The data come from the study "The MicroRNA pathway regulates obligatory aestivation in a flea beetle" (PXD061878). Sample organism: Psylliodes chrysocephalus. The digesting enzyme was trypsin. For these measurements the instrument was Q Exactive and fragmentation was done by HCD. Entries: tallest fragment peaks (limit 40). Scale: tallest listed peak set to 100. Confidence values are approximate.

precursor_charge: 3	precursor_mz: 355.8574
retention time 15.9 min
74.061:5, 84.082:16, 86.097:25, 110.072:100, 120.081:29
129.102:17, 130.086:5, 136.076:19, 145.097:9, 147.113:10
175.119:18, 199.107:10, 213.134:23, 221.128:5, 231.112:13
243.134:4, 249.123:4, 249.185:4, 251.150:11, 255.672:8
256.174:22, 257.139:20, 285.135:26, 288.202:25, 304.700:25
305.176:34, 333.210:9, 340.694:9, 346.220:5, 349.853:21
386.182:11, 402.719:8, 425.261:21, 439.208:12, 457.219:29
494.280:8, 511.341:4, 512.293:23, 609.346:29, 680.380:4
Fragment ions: y1 at 175.119 | y2 at 288.202 | y3 at 425.261 | y3++ at 213.134 | y4 at 512.293 | y5 at 609.346 | y5++ at 305.176 | y6 at 680.380 | y6++ at 340.694 | b2 at 285.135 | b3 at 386.182 | b4 at 457.219 | y4-H2O at 494.280 | b4-H2O at 439.208 | a2 at 257.139 | p-H2O+++ at 349.853 | int(FT-CO) at 221.128 | int(FT-H2O) at 231.112 | int(FT) at 249.123 | int(HI) at 251.150 | imm(T) at 74.061 | imm(L/I) at 86.097 | imm(H) at 110.072 | imm(F) at 120.081
Interpretation: HFTAPSHIR [0.99]
Modified residues: none
Chemical formula: C48H72N16O12
Mass error: -1.1 ppm
Explained intensity: 74%
Protein match: KOW domain-containing protein (PSYICH_LOCUS10398, A0A9P0CZF2)
Location: 18-26
Taxon: Psylliodes chrysocephalus
Precursor neutral mass: 1064.550 Da
Stretches of unproven order: H1-F2